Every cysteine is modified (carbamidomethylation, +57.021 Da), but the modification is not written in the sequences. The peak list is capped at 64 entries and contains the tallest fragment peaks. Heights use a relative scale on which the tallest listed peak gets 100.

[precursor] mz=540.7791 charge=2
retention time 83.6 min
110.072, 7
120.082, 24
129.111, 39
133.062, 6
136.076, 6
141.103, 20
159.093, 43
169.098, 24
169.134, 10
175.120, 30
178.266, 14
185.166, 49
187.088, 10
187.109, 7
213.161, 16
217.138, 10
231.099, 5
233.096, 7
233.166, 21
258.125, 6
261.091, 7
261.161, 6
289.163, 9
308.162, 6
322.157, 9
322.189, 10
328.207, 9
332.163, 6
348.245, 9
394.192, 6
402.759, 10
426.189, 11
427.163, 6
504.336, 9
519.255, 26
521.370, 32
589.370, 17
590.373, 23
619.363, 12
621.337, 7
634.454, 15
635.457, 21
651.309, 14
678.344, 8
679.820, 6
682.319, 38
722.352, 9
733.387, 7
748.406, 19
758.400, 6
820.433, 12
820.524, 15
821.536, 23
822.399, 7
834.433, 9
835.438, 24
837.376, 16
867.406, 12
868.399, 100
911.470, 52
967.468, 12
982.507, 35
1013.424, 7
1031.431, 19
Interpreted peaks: y1 +R (175.120), y2 +N (289.163), y4 +TE (519.255), y5 +Y (682.319), y6 +W (868.399), y7 +V (967.468), b2 +IV (213.161), y6-NH3++ (426.189), a2 (185.166), immonium Y (136.076), immonium W (159.093)
Peptide call: IVWYTENR
Confidence: 99%
Formula: C50H73N13O14; Stretches of unproven order: T5-E6

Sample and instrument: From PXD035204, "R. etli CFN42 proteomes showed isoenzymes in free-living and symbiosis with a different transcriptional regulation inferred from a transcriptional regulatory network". Organism(s): Rhizobium etli CFN 42. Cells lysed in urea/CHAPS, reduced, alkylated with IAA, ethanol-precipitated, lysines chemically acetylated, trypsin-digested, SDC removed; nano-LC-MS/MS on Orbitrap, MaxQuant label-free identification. Recorded for this sample: strain: CFN42; material: bacteroids from root nodules; setting: symbiosis with Phaseolus vulgaris; time: 18 days post-inoculation. The proteins were cleaved with trypsin. MS instrument: LTQ | fragmentation: HCD.